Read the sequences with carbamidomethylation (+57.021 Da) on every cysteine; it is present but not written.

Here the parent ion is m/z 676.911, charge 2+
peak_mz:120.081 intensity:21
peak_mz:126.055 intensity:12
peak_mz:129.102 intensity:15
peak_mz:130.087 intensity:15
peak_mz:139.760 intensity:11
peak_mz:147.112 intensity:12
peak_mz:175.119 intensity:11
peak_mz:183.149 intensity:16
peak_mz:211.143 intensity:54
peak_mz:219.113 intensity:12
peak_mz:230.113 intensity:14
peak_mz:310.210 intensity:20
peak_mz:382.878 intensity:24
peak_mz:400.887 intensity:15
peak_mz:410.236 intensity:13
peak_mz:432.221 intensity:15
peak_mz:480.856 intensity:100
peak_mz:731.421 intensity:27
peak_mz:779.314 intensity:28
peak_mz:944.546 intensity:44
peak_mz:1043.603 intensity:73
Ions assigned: {"129.102": "y1-H2O+", "130.087": "y1-NH3+", "147.112": "y1+", "183.149": "a2+", "211.143": "b2+", "310.210": "b3+", "410.236": "internal-PVVN", "731.421": "y7+", "944.546": "y9+", "1043.603": "y10+"}
Peptide: LPVVNVIAVTAEK [90%]
Calculated monoisotopic mass: 1351.8075 Da | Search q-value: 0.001 | Order not fixed by the main ion series: L1-P2, N5-V6, I7-E12

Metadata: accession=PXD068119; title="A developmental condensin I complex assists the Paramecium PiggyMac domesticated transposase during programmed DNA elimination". Sampled organism(s): Paramecium tetraurelia. The protease here was trypsin. Mass spectrometer: timsTOF Pro 2.